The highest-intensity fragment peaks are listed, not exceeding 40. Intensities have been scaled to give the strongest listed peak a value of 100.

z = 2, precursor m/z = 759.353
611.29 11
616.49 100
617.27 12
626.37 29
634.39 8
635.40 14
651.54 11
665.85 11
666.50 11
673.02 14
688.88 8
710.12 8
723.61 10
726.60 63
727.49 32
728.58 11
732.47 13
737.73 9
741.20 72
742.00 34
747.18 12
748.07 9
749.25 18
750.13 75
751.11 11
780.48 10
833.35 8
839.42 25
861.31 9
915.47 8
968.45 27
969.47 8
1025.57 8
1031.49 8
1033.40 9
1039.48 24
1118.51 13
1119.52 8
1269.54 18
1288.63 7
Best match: FTTEAEIDYTAEK (near certain)
Modifications: none
Formula: C67H100N14O26
Intensity explained: 25%
Backbone bonds with an ion: 5 of 12
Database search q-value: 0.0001
Measured neutral mass: 1516.691 Da
Order taken from the database: F1-T2, T3-E4, I7-D8, Y9-K13
Peaks accounted for: y5 = 611.29, y11++ = 635.40, precursor-H2O++ = 750.13, y7 = 839.42, y8 = 968.45, y8 iso1 = 969.47, y9 = 1039.48, y11 = 1269.54

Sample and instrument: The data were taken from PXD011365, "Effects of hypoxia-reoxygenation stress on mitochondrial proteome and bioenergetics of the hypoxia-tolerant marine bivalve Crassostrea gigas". The sample analysed here came from Magallana gigas. Recorded for this sample: material: gill mitochondria; extract: phosphoprotein-enriched mitochondrial proteins. Digestion enzyme: trypsin. Fragment masses are of low resolution, good to about 0.5 m/z.